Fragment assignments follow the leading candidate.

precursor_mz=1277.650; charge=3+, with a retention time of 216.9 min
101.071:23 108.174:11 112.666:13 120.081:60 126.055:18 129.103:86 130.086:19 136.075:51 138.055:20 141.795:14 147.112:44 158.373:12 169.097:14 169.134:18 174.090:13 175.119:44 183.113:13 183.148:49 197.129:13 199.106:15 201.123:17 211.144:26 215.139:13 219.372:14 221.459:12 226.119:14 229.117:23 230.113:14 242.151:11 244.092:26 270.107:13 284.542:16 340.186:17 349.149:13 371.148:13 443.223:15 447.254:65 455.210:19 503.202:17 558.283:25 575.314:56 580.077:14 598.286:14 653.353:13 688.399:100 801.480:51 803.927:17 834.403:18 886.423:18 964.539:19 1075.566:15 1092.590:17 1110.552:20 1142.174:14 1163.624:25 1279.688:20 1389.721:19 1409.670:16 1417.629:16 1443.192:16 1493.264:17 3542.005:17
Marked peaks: 147.112 y1, 447.254 y4, 575.314 y5, 688.399 y6, 801.480 y7, 964.539 y8, 1092.590 y9, 1163.624 y10, 229.117 b2, 455.210 b4, 129.103 y1-18, 130.086 y1-17, 558.283 y5-17, 1075.566 y9-17, 201.123 a2, 340.186 internal EPL, 443.223 internal LQNS, 101.071 Q immonium, 136.075 Y immonium
Call: IDEPLEGSEDRIITITGTQDQIQN[+0.9840]AQYLLQNSVK [unlikely]; alternatively IDEPLEGSEDRIITITGTQDQIQ[+0.9840]NAQYLLQNSVK [unlikely]; alternatively IDEPLEGSEDRIITITGTQDQ[+0.9840]IQNAQYLLQNSVK [unlikely]; alternatively IDEPLEGSEDRIITITGTQ[+0.9840]DQIQNAQYLLQNSVK [unlikely]

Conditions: The analysed material came from Homo sapiens. The sample: material: fibroblast cells; treatment: interleukin 1-beta; extract: nuclear protein fraction; method: data-dependent LC-MS/MS, Q Exactive, label-free. The peptides come from proteins digested with trypsin. Precursors were fragmented using HCD.